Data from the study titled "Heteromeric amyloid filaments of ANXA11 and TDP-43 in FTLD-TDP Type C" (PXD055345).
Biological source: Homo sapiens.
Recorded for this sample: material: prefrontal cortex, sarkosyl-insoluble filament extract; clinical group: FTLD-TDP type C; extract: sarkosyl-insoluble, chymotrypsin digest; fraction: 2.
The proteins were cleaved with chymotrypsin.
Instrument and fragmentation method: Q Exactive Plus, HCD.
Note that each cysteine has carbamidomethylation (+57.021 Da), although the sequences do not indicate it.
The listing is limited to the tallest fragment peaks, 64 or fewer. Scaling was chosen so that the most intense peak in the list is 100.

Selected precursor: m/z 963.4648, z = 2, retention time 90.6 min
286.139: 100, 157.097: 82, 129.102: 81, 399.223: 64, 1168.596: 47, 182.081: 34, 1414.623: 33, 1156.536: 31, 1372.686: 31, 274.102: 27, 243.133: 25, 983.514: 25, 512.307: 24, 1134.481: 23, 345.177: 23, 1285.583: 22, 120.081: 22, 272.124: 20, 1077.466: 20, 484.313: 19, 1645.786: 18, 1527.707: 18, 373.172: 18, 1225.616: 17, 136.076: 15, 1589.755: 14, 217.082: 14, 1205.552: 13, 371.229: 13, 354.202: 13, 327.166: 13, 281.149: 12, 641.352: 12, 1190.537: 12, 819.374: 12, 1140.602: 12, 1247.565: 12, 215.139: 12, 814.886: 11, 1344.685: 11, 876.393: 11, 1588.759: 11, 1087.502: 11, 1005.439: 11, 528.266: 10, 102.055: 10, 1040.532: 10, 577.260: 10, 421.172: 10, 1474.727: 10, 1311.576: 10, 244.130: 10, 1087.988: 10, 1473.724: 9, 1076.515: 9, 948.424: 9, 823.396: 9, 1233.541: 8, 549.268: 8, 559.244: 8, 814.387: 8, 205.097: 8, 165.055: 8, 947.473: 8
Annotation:
| m/z | ion |
|---|---|
| 102.055 | E immonium |
| 120.081 | F immonium |
| 129.102 | a2+ |
| 136.076 | Y immonium |
| 157.097 | b2+ |
| 182.081 | y1+ |
| 205.097 | int(GF) |
| 215.139 | int(EL-CO) |
| 217.082 | int(TD) |
| 243.133 | int(EL) |
| 272.124 | int(DGV) |
| 274.102 | int(TDG) |
| 281.149 | y2+ |
| 286.139 | b3+ |
| 371.229 | a4+ |
| 373.172 | int(TDGV) |
| 399.223 | b4+ |
| 421.172 | int(GFTD) |
| 484.313 | a5+ |
| 512.307 | b5+ |
| 641.352 | b6+ |
| 814.387 | b16-H2O++ |
| 814.886 | b16-NH3++ |
| 823.396 | b16++ |
| 983.514 | b9+ |
| 1040.532 | b10+ |
| 1140.602 | a11+ |
| 1156.536 | y11+ |
| 1168.596 | b11+ |
| 1225.616 | b12+ |
| 1285.583 | y12+ |
| 1344.685 | a13+ |
| 1372.686 | b13+ |
| 1414.623 | y13+ |
| 1473.724 | b14+ |
| 1474.727 | b14+ isotope |
| 1527.707 | y14+ |
| 1588.759 | b15+ |
| 1589.755 | b15+ isotope |
| 1645.786 | b16+ |
Call: GVELLEEGRGQGFTDGVY (prob. 99%)
Formula: C84H128N22O30
Cleavages seen: 15 of 17
Source protein: Ubiquitin carboxyl-terminal hydrolase CYLD (CYLD, Q9NQC7)
Neutral mass: 1924.915 Da
Residues the ladder does not order: G1-V2, G8-R9